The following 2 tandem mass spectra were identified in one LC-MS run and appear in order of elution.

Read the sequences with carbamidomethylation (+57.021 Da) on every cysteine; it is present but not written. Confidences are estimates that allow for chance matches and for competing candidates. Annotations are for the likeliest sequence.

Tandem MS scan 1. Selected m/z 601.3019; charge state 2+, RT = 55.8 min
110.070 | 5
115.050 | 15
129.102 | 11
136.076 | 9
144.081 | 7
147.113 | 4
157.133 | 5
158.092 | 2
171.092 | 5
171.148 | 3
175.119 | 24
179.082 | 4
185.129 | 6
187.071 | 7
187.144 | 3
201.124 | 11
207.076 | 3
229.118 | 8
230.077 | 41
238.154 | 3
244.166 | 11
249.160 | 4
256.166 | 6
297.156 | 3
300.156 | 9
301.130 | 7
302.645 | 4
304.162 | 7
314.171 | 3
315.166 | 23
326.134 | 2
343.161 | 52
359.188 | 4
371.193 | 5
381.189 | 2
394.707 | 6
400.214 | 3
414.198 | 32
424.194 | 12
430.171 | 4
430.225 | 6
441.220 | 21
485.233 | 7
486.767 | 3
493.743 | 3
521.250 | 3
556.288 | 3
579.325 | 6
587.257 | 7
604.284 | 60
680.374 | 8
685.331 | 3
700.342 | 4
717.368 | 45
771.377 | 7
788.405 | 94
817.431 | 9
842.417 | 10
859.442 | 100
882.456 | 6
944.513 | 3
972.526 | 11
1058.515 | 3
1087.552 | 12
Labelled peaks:
m/z 859.442: y7
m/z 788.405: y6
m/z 604.284: y4
m/z 343.161: b3
m/z 717.368: y5
m/z 230.077: b2
m/z 414.198: b4
m/z 175.119: y1
m/z 315.166: a3
m/z 441.220: y3
m/z 115.050: b1
m/z 1087.552: y9
m/z 424.194: y3-NH3
m/z 201.124: internal DL-CO
m/z 972.526: y8
m/z 842.417: y7-NH3
m/z 300.156: internal DLA
m/z 136.076: immonium Y
m/z 229.118: internal DL
m/z 587.257: y4-NH3
m/z 304.162: y2
m/z 485.233: b5
m/z 771.377: y6-NH3
m/z 301.130: internal YH
m/z 430.225: y7++
m/z 185.129: internal LA
m/z 394.707: y6++
m/z 256.166: internal LAA
m/z 110.070: immonium H
m/z 371.193: internal DLAA
m/z 157.133: internal LA-CO
m/z 430.171: internal YHE
m/z 700.342: y5-NH3
m/z 359.188: y5++
m/z 486.767: y8++
m/z 158.092: y1-NH3
Hits:
- (carb)-ADLAAIYHER (firm, 99%)
Mass error: +0.4 ppm
From protein: Glycerophosphocholine cholinephosphodiesterase ENPP6 (ENPP6, Q6UWR7)
Protein positions: 182-191
Species: Homo sapiens
Order taken from the database: none

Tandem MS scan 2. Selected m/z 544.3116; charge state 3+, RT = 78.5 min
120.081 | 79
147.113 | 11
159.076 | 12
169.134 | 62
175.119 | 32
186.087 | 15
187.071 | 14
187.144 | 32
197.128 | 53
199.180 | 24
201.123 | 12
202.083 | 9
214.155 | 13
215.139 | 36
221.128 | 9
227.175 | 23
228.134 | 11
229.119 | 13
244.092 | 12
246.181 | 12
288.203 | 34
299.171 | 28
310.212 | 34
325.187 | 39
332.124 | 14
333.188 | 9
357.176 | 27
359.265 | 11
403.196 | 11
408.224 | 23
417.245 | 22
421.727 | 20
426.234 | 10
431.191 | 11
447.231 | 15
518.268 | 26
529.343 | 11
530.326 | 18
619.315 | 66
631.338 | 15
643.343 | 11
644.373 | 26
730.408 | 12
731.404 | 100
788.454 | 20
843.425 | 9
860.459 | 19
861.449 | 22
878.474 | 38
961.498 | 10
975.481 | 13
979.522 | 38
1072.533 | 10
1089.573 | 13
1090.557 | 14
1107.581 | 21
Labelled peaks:
m/z 731.404: y6
m/z 120.081: immonium F
m/z 197.128: b2-H2O
m/z 325.187: internal PVQ
m/z 979.522: y8
m/z 878.474: y7
m/z 215.139: b2
m/z 310.212: b3-H2O
m/z 288.203: y2
m/z 175.119: y1
m/z 187.144: a2
m/z 357.176: internal NLQ(deam)
m/z 644.373: y5
m/z 861.449: y7-NH3
m/z 417.245: y3
m/z 1107.581: y9
m/z 860.459: y7-H2O
m/z 530.326: y4
m/z 1090.557: y9-NH3
m/z 1089.573: y9-H2O
m/z 228.134: internal VQ
m/z 643.343: y11-H2O++
m/z 426.234: internal PVQT
m/z 202.083: internal SN
Hits:
- ITIPVQTFSNLQ(deam)IR (good, 95%)
Mass error: +2.4 ppm
From protein: Glial fibrillary acidic protein (GFAP, P14136)
Protein positions: 377-390
Species: Homo sapiens
Order taken from the database: I1-T2, I3-V5

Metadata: Organism(s): Homo sapiens. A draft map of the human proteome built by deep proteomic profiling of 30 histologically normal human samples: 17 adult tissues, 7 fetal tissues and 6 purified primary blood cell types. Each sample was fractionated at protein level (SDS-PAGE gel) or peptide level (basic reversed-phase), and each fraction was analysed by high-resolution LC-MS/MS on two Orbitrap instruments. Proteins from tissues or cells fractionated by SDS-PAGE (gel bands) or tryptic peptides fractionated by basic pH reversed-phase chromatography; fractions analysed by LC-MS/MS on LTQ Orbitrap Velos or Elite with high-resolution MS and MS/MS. Experimental condition: clinical group: histologically normal; time: adult; material: spinal cord; extract: basic reversed-phase peptide fractionation; method: basic reversed-phase fractionation, LTQ Orbitrap Elite; fraction: 03. Proteins were subjected to digestion with trypsin. Fragmentation: HCD.